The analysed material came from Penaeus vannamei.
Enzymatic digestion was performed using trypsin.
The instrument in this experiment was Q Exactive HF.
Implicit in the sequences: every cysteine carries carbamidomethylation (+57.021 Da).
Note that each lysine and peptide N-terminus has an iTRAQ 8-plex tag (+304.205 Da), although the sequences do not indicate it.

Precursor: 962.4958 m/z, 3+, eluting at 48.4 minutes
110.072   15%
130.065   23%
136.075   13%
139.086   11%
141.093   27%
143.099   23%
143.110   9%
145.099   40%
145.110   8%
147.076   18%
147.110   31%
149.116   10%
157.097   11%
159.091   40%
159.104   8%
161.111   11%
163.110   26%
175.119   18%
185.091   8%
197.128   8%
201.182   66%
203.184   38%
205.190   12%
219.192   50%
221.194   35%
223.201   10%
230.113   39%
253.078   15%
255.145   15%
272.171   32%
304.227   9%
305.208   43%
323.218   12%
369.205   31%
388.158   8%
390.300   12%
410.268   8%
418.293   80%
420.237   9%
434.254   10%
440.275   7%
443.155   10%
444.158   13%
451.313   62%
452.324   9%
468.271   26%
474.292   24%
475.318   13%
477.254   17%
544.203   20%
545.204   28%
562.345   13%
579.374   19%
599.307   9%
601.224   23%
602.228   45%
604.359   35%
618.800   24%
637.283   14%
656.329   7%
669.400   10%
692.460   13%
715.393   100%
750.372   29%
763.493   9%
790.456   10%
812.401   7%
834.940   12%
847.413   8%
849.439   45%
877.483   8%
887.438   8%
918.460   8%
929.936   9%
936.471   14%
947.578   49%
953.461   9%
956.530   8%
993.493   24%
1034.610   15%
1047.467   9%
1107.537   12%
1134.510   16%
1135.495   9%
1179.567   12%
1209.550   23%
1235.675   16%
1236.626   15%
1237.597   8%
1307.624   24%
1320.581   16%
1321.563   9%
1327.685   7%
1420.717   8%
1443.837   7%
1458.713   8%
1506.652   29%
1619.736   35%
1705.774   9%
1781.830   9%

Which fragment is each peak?
159.091 = imm W | 305.208 = cleaved tag | 388.158 = internal-SGWG | 451.313 = y1 | 474.292 = y6^2+ | 477.254 = b2 | 562.345 = y2-NH3 | 579.374 = y2 | 637.283 = b3 | 692.460 = y3 | 750.372 = b4 | 763.493 = y4 | 849.439 = b5 | 918.460 = b6-H2O | 936.471 = b6 | 947.578 = y6 | 993.493 = b7 | 1034.610 = y7 | 1179.567 = b8 | 1235.675 = y10 | 1307.624 = b10 | 1420.717 = b11

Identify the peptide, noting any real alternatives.
GDCIVSGWGALTEGGSSPSALQK - 99%

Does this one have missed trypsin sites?
No missed cleavages.

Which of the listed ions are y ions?
y1, y2, y3, y4, y6, y7 and y10.

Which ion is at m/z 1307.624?
The peak at m/z 1307.624 is assigned to b10, which represents the first 10 residues (GDCIVSGWGA), charge 1+.